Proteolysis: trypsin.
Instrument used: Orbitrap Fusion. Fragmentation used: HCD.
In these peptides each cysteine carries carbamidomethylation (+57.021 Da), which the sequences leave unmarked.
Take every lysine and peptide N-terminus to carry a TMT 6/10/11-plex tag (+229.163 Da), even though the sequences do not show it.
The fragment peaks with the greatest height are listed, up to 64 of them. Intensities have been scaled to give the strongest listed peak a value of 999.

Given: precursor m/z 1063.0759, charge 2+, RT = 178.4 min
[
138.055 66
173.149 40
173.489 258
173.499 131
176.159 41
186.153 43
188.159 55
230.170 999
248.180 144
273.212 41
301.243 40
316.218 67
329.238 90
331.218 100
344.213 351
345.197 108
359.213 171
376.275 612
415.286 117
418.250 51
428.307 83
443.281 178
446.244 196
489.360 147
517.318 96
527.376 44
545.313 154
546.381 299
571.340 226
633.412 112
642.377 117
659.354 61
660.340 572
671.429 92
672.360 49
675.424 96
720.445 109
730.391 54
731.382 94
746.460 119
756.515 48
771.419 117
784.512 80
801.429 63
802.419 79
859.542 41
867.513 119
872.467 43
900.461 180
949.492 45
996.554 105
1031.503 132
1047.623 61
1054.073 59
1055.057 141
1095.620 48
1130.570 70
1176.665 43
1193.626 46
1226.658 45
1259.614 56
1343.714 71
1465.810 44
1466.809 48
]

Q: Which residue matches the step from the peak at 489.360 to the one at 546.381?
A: The match is glycine (G): gap 57.021, residue mass 57.021.

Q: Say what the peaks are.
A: 376.275 is y1 +K | 489.360 is y2 +L | 546.381 is y3 +G | 675.424 is y4 +E | 746.460 is y5 +A | 859.542 is y6 +L | 1047.623 is y8 +TS | 1176.665 is y9 +E | 1465.810 is y12 +AAF | 359.213 is b1 +E | 446.244 is b2 +S | 545.313 is b3 +V | 660.340 is b4 +N[+0.9840] | 731.382 is b5 +A | 802.419 is b6 +A | 331.218 is a1 | 418.250 is a2 | 517.318 is a3 | 1054.073 is prec-H2O^2 | 230.170 is cleaved tag | 1466.809 is y12 M+1

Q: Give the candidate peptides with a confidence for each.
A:
1) ESVN[+0.9840]AAFETSLAEGLK	98%

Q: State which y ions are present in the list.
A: y1, y2, y3, y4, y5, y6, y8, y9 and y12.

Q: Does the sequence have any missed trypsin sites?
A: No.

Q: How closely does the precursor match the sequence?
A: The deviation from the calculated m/z of 1063.0751 is +0.8 ppm.